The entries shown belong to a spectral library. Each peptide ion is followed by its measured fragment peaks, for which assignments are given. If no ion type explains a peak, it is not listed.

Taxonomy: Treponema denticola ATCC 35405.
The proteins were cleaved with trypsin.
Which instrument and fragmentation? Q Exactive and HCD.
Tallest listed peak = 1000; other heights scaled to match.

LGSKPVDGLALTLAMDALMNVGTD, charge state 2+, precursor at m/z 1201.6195
1336.789 301 b14
1265.756 251 b13
1152.661 482 b12
1134.659 432 b12-H2O
1051.614 596 b11
938.535 615 b10
920.527 266 b10-H2O
867.497 465 b9
791.930 454 b16(2+)
754.407 224 b8
697.391 472 b7
668.897 335 b14(2+)
659.892 248 b14-H2O(2+)
624.374 568 b13-H2O(2+)
582.365 271 b6
576.836 533 b12(2+)
567.831 1000 b12-H2O(2+)
553.299 584 int. PVDGLA
487.216 203 y5-H2O
482.264 393 int. PVDGL
431.196 465 int. LAMD
391.181 248 y4
389.149 294 int. AMDA
373.171 453 y4-H2O
369.176 240 int. PVDG
368.231 200 b4-H2O
359.176 277 int. LMN
357.179 250 int. DGLA
345.158 297 int. MNV
318.112 639 int. AMD
312.157 422 int. PVD
300.158 384 int. DAL
292.113 202 y3
286.177 306 int. ALT
274.103 635 y3-H2O
273.155 231 int. GSK
268.166 273 int. ALT-H2O
258.144 240 b3
246.091 716 int. MN
235.091 215 y2
217.082 202 y2-H2O
216.135 518 int. SK
215.139 326 int. LT
214.119 598 int. NV
198.124 361 int. SK-H2O
197.129 335 int. PV
187.144 209 int. LT-CO
186.124 592 int. NV-CO
185.129 222 int. LA
169.134 369 int. PV-CO
159.077 295 int. GT
P(correct): 99%

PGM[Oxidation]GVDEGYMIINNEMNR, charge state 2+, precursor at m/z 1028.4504
1894.836 91 y17-CH4SO
1754.786 281 y15
1697.768 100 y14
1598.697 886 y13
1581.668 114 y13-NH3
1483.670 656 y12
1465.660 135 y12-H2O
1354.627 1000 y11
1337.599 83 y11-NH3
1297.603 318 y10
1134.542 756 y9
1003.501 529 y8
996.457 117 precursor-CH4SO(2+)
989.402 69 b10-CH4SO
986.470 68 y8-NH3
890.416 738 y7
873.386 91 y7-NH3
777.332 612 y6
760.304 167 y6-NH3
663.289 219 y5
646.259 82 y5-NH3
638.278 83 b7-CH4SO
573.234 243 b6
555.224 81 b6-H2O
549.248 167 y4
509.235 327 b6-CH4SO
458.209 251 b5
430.213 425 a5
420.203 284 y3
394.211 247 b5-CH4SO
359.139 336 b4
302.119 359 b3
295.141 240 b4-CH4SO
289.161 104 y2
272.136 104 y2-NH3
262.086 81 int. GM[Oxidation]G
245.078 62 int. DE
238.118 189 b3-CH4SO
205.064 156 int. GM[Oxidation]
175.119 449 y1
158.092 89 y1-NH3
155.082 422 b2
136.076 144 imm. Y
127.087 76 a2
P(correct): 95%